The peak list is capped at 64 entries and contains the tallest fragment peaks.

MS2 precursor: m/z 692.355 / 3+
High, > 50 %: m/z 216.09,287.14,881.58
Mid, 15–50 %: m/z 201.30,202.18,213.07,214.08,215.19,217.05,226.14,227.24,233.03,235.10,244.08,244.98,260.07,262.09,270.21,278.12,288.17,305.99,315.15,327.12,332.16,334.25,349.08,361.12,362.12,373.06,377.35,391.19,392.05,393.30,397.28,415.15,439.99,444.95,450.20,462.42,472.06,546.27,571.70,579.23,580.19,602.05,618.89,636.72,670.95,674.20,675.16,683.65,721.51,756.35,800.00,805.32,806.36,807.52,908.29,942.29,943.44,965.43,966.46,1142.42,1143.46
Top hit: TGGVYGGVLEAEHPEYGVLK
Match probability: 0.90
Modified residues: none | Calculated mass: 2074.0371 Da | Intensity explained: 25% | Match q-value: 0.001 | Protein: Uncharacterized protein YhaN (yhaN, O08455) | Protein's organism: Bacillus subtilis | Residues whose order the peaks leave open: T1-G3, Y5-V8, A11-E12, P14-E15, Y16-V18
Interpreted peaks: b3 216.09, y2 260.07, b4 315.15, y12(3+) 462.42, y10(2+) 571.70, y5 579.23, y11(2+) 636.72, y7 805.32, b18(2+) 908.29, y8 942.29, b19(2+) 965.43, y10 1142.42, y10 isotope 1143.46

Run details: The analysed material came from Bacillus subtilis subsp. subtilis NCIB 3610 = ATCC 6051 = DSM 10. The enzyme used for digestion was trypsin. The peptide ions were fragmented by HCD. Fragment m/z values are accurate only to about 0.5.